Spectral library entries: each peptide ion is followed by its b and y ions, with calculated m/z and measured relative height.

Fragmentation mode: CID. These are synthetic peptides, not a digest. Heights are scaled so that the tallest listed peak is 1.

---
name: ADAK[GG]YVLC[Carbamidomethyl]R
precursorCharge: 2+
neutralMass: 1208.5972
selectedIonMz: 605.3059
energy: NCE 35
peaks:
  - [175.119, 0.020, "y1"]
  - [258.108, 0.020, "b3"]
  - [332.158, 0.010, "b5++"]
  - [335.150, 0.410, "y2"]
  - [448.234, 0.710, "y3"]
  - [476.755, 0.320, "y6++"]
  - [500.246, 0.370, "b4"]
  - [512.274, 0.780, "y7++"]
  - [518.250, 0.030, "b8++"]
  - [547.302, 0.590, "y4"]
  - [569.787, 0.090, "y8++"]
  - [663.310, 0.230, "b5"]
  - [710.365, 1.000, "y5"]
  - [762.378, 0.370, "b6"]
  - [875.462, 0.300, "b7"]
  - [952.503, 0.050, "y6"]
  - [1023.540, 0.020, "y7"]
  - [1035.493, 0.100, "b8"]

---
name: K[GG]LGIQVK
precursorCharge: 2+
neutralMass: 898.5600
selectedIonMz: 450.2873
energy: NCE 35
peaks:
  - [147.113, 0.060, "y1"]
  - [246.181, 0.070, "y2"]
  - [329.218, 0.020, "y6++"]
  - [356.229, 0.360, "b2"]
  - [374.240, 0.070, "y3"]
  - [413.251, 0.070, "b3"]
  - [487.324, 0.060, "y4"]
  - [526.335, 0.100, "b4"]
  - [544.345, 1.000, "y5"]
  - [654.393, 0.070, "b5"]
  - [657.429, 0.100, "y6"]
  - [753.462, 0.170, "b6"]

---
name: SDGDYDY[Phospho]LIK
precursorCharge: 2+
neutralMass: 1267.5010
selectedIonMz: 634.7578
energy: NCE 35
peaks:
  - [203.066, 0.090, "b2"]
  - [260.088, 0.120, "b3"]
  - [373.281, 0.090, "y3"]
  - [375.115, 0.210, "b4"]
  - [447.704, 0.080, "y6++"]
  - [533.728, 0.460, "y8++"]
  - [538.178, 0.120, "b5"]
  - [591.242, 0.310, "y9++"]
  - [616.311, 1.000, "y4"]
  - [653.205, 0.070, "b6"]
  - [731.338, 0.440, "y5"]
  - [894.401, 0.760, "y6"]
  - [896.235, 0.060, "b7"]
  - [1009.319, 0.230, "b8"]
  - [1066.449, 0.530, "y8"]
  - [1122.403, 0.250, "b9"]

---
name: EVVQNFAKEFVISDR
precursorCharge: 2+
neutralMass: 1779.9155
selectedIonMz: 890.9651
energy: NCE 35
peaks:
  - [290.146, 0.070, "y2"]
  - [328.187, 0.040, "b3"]
  - [377.178, 0.690, "y3"]
  - [433.224, 0.020, "y7++"]
  - [456.245, 0.090, "b4"]
  - [458.748, 0.060, "b8++"]
  - [490.262, 1.000, "y4"]
  - [497.272, 0.010, "y8++"]
  - [523.269, 0.010, "b9++"]
  - [532.790, 0.010, "y9++"]
  - [570.288, 0.020, "b5"]
  - [589.330, 0.510, "y5"]
  - [606.325, 0.030, "y10++"]
  - [646.338, 0.100, "b11++"]
  - [663.346, 0.140, "y11++"]
  - [702.880, 0.070, "b12++"]
  - [717.357, 0.050, "b6"]
  - [727.375, 0.290, "y12++"]
  - [736.399, 0.540, "y6"]
  - [746.396, 0.090, "b13++"]
  - [776.910, 0.970, "y13++"]
  - [788.394, 0.040, "b7"]
  - [803.909, 0.090, "b14++"]
  - [826.444, 0.350, "y14++"]
  - [865.441, 0.830, "y7"]
  - [916.489, 0.130, "b8"]
  - [993.536, 0.020, "y8"]
  - [1045.531, 0.160, "b9"]
  - [1064.573, 0.020, "y9"]
  - [1192.600, 0.160, "b10"]
  - [1211.642, 0.020, "y10"]
  - [1291.668, 0.350, "b11"]
  - [1325.685, 0.550, "y11"]
  - [1404.752, 0.450, "b12"]
  - [1453.743, 0.140, "y12"]
  - [1491.784, 0.070, "b13"]
  - [1552.812, 0.020, "y13"]
  - [1606.811, 0.060, "b14"]

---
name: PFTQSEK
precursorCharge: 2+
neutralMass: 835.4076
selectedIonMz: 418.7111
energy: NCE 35
peaks:
  - [147.113, 0.040, "y1"]
  - [245.128, 0.220, "b2"]
  - [246.127, 0.070, "y4++"]
  - [276.155, 0.010, "y2"]
  - [346.176, 0.060, "b3"]
  - [363.187, 0.080, "y3"]
  - [370.185, 0.020, "y6++"]
  - [474.235, 0.160, "b4"]
  - [491.246, 0.070, "y4"]
  - [561.267, 0.010, "b5"]
  - [592.294, 1.000, "y5"]
  - [690.309, 0.040, "b6"]
  - [739.362, 0.330, "y6"]

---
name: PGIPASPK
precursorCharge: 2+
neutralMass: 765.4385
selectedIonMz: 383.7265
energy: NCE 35
peaks:
  - [147.113, 0.020, "y1"]
  - [155.081, 0.380, "b2"]
  - [244.166, 0.050, "y2"]
  - [250.147, 0.010, "y5++"]
  - [268.166, 0.280, "b3"]
  - [306.689, 0.020, "y6++"]
  - [331.198, 0.030, "y3"]
  - [365.218, 0.090, "b4"]
  - [402.235, 0.020, "y4"]
  - [436.255, 0.020, "b5"]
  - [499.287, 1.000, "y5"]
  - [523.287, 0.030, "b6"]
  - [612.372, 0.080, "y6"]
  - [669.393, 0.140, "y7"]

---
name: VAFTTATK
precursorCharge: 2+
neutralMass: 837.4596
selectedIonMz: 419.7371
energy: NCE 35
peaks:
  - [147.113, 0.010, "y1"]
  - [171.113, 0.280, "b2"]
  - [248.160, 0.020, "y2"]
  - [318.181, 0.040, "b3"]
  - [319.198, 0.020, "y3"]
  - [334.684, 0.100, "y6++"]
  - [521.293, 0.130, "y5"]
  - [668.361, 1.000, "y6"]
  - [692.361, 0.010, "b7"]
  - [739.398, 0.110, "y7"]

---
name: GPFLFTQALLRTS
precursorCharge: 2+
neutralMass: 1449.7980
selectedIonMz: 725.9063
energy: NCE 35
peaks:
  - [302.150, 0.030, "b3"]
  - [363.199, 0.190, "y3"]
  - [415.234, 0.030, "b4"]
  - [476.283, 0.130, "y4"]
  - [562.302, 0.070, "b5"]
  - [575.335, 0.010, "y10++"]
  - [589.367, 0.090, "y5"]
  - [622.861, 1.000, "b11++"]
  - [648.869, 0.030, "y11++"]
  - [660.404, 0.120, "y6"]
  - [663.350, 0.060, "b6"]
  - [673.385, 0.650, "b12++"]
  - [697.396, 0.100, "y12++"]
  - [788.462, 0.070, "y7"]
  - [791.409, 0.040, "b7"]
  - [862.446, 0.040, "b8"]
  - [889.510, 0.120, "y8"]
  - [975.530, 0.110, "b9"]
  - [1036.579, 0.110, "y9"]
  - [1088.614, 0.210, "b10"]
  - [1149.663, 0.040, "y10"]
  - [1244.715, 0.110, "b11"]

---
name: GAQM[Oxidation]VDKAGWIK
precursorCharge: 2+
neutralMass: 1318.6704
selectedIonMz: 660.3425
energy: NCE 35
peaks:
  - [260.197, 0.200, "y2"]
  - [404.160, 0.200, "b4"]
  - [503.298, 0.500, "y4"]
  - [530.748, 0.200, "b10++"]
  - [532.284, 0.300, "y9++"]
  - [574.335, 0.400, "y5"]
  - [587.290, 0.900, "b11++"]
  - [596.313, 0.400, "y10++"]
  - [618.255, 0.300, "b6"]
  - [631.832, 0.100, "y11++"]
  - [702.430, 0.900, "y6"]
  - [817.387, 1.000, "b8"]
  - [874.409, 0.100, "b9"]
  - [916.525, 0.500, "y8"]
  - [1060.488, 0.600, "b10"]
  - [1063.560, 0.300, "y9"]
  - [1173.572, 0.500, "b11"]

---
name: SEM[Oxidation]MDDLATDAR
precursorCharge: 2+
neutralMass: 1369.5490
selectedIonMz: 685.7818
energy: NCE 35
peaks:
  - [217.082, 0.020, "b2"]
  - [246.156, 0.180, "y2"]
  - [361.183, 0.170, "y3"]
  - [364.117, 0.120, "b3"]
  - [462.231, 0.410, "y4"]
  - [495.158, 0.080, "b4"]
  - [533.268, 0.510, "y5"]
  - [577.744, 1.000, "y10++"]
  - [610.185, 0.130, "b5"]
  - [642.266, 0.060, "y11++"]
  - [646.352, 0.200, "y6"]
  - [725.212, 0.090, "b6"]
  - [761.379, 0.240, "y7"]
  - [838.296, 0.200, "b7"]
  - [876.406, 0.360, "y8"]
  - [909.333, 0.250, "b8"]
  - [1007.446, 0.380, "y9"]
  - [1010.381, 0.120, "b9"]
  - [1125.407, 0.100, "b10"]
  - [1154.482, 0.100, "y10"]
  - [1196.445, 0.050, "b11"]

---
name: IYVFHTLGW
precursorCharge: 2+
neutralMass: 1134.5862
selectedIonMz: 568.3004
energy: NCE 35
peaks:
  - [205.097, 0.080, "y1"]
  - [262.119, 0.170, "y2"]
  - [277.155, 0.320, "b2"]
  - [376.223, 0.060, "b3"]
  - [430.227, 0.050, "y7++"]
  - [476.250, 0.030, "y4"]
  - [511.758, 0.030, "y8++"]
  - [523.292, 0.020, "b4"]
  - [613.309, 0.070, "y5"]
  - [660.350, 0.050, "b5"]
  - [760.378, 0.290, "y6"]
  - [761.398, 0.040, "b6"]
  - [859.446, 1.000, "y7"]
  - [874.482, 0.240, "b7"]
  - [931.504, 0.270, "b8"]
  - [1022.509, 0.100, "y8"]

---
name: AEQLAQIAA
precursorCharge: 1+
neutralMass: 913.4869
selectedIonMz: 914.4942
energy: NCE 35
peaks:
  - [402.235, 0.020, "y4"]
  - [442.230, 0.020, "b4"]
  - [513.267, 0.060, "b5"]
  - [641.325, 0.160, "b6"]
  - [714.414, 0.040, "y7"]
  - [754.409, 1.000, "b7"]
  - [825.446, 0.840, "b8"]